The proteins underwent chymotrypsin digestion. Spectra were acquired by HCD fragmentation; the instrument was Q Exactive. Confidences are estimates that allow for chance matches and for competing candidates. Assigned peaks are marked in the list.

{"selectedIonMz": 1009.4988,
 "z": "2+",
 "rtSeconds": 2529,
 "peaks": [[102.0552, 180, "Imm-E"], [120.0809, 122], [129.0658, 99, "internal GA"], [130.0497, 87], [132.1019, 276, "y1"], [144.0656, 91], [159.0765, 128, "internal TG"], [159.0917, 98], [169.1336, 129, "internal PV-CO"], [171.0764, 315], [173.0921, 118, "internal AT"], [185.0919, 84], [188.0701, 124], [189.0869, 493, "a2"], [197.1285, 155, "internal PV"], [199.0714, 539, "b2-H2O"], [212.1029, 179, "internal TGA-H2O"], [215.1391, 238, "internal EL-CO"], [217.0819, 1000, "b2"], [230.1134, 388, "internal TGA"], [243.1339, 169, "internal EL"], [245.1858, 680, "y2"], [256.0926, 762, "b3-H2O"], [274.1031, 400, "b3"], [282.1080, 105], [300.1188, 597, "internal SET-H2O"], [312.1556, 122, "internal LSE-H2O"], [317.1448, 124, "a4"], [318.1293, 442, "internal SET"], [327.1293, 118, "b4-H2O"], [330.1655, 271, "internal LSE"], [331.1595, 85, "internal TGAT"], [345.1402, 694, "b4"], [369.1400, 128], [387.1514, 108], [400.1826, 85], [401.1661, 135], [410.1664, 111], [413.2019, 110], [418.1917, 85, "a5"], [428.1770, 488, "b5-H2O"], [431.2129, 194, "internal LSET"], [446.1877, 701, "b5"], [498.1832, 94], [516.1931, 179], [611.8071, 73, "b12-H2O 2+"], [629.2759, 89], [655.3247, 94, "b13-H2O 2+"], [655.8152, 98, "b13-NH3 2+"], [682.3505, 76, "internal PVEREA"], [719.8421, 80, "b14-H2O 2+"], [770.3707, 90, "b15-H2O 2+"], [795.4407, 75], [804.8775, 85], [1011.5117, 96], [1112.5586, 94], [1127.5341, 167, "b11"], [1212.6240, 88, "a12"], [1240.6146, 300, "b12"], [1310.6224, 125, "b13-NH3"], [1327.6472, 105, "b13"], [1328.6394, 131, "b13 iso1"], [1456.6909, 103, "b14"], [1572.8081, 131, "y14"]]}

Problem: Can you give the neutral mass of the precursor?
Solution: That works out to 2016.983 Da: (m/z − 1.00728) × 2.

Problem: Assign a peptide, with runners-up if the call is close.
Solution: DTGATPVEREALSETSELL - 0.99